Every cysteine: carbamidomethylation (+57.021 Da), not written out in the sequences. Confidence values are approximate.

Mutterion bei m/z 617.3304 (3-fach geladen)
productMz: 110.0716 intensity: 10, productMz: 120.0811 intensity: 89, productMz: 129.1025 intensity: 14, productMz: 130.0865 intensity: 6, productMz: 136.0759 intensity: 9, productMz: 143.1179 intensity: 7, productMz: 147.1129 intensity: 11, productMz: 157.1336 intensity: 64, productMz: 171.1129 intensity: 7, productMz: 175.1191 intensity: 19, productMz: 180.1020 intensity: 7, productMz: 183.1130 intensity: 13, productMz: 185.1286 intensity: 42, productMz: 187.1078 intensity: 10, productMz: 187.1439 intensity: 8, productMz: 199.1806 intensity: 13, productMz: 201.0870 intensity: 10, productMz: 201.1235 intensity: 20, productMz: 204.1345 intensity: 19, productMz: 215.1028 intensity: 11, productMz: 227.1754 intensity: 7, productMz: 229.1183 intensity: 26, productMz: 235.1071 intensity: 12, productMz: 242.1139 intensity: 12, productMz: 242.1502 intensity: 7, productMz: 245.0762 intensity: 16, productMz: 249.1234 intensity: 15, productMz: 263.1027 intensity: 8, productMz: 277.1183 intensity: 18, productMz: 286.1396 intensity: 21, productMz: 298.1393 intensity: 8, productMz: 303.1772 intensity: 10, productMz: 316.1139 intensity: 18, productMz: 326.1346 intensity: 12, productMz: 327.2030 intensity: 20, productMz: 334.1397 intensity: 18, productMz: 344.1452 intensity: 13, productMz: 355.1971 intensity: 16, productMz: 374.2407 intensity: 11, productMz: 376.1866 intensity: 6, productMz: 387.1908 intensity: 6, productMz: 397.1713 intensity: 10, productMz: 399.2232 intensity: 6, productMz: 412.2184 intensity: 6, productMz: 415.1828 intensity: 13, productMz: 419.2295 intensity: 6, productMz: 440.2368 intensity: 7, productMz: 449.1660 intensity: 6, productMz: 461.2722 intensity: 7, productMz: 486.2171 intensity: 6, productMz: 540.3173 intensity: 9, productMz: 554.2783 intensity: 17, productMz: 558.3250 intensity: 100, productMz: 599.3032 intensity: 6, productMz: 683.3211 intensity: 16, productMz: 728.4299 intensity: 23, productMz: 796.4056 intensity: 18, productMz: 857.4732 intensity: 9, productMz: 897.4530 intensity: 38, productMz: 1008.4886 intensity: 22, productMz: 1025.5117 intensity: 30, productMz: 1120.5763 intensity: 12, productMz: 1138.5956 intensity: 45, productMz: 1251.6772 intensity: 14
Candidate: LAEDVAILQTLENHQR
Match probability: 0.99
Modifications: none | Molecular formula: C79H132N24O27 | Intensity explained: 42% | Backbone bonds with an ion: 11 of 15 | Observed mass: 1848.969 Da | Residues the ladder does not order: L1-A2, E3-A6
What each peak is: 175.12 y1 +R, 303.18 y2 +Q, 440.24 y3 +H, 554.28 y4 +N, 683.32 y5 +E, 796.41 y6 +L, 897.45 y7 +T, 1025.51 y8 +Q, 1138.60 y9 +L, 1251.68 y10 +I, 185.13 b2 +LA, 599.30 b6, 1008.49 y8-NH3, 1120.58 y9-H2O, 157.13 a2, 286.14 int(DVA), 316.11 int(AED), 326.13 int(EDV-H2O), 344.15 int(EDV), 399.22 int(DVAI), 415.18 int(AEDV), 110.07 H immonium

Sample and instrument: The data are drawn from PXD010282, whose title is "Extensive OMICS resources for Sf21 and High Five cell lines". Species in the dataset: Spodoptera frugiperda and Trichoplusia ni. The digest was prepared with trypsin. Fragment peaks have been charge-reduced to 1+ wherever their charge could be determined.